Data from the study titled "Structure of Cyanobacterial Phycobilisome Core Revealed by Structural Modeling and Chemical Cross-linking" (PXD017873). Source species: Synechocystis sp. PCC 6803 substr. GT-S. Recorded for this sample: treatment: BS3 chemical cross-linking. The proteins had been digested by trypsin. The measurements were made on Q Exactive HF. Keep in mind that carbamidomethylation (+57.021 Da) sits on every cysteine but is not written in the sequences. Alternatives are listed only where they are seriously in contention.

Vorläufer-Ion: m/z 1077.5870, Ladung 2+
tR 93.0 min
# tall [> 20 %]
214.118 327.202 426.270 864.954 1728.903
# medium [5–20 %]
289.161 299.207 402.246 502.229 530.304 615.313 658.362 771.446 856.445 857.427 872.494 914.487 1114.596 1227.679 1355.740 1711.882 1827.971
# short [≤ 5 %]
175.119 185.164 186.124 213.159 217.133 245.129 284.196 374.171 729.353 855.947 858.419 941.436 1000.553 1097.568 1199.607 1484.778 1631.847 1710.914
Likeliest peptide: [Carbamyl]-AVIVPFEQLNQTLQQINR [good, 85%]
Modifications: carbamylation on the N-terminus | Chemical formula: C95H156N28O29 | Calculated monoisotopic mass: 2153.1593 Da | Precursor error: +0.1 ppm | Explained intensity: 97% | Bonds covered: 16 of 17 | Protein match: Phycobilisome 32.1 kDa linker polypeptide, phycocyanin-associated, rod 1 (cpcC1, P73203) | Species: Synechocystis sp. | Measured neutral mass: 2153.159 Da | Order not shown by the fragments: A1-V2
Annotation:
b3 327.202
y14 1728.903
b2 214.118
y14²⁺ 864.954
b4 426.270
y2 289.161
y9 1114.596
a3 299.207
y4 530.304
y5 658.362
y7 872.494
y14-NH3 1711.882
y11 1355.740
y15 1827.971
y3 402.246
int(PFEQ) 502.229
y14-NH3²⁺ 856.445
y6 771.446
y10 1227.679
y15²⁺ 914.487
int(PFEQL) 615.313
y8 1000.553
int(PFE) 374.171
y12 1484.778
y1 175.119
a2 186.124
int(VI) 213.159
int(PFEQLN) 729.353
y13 1631.847
y14-H2O²⁺ 855.947
int(PF) 245.129
int(PF-CO) 217.133
int(VI-CO) 185.164
y9-NH3 1097.568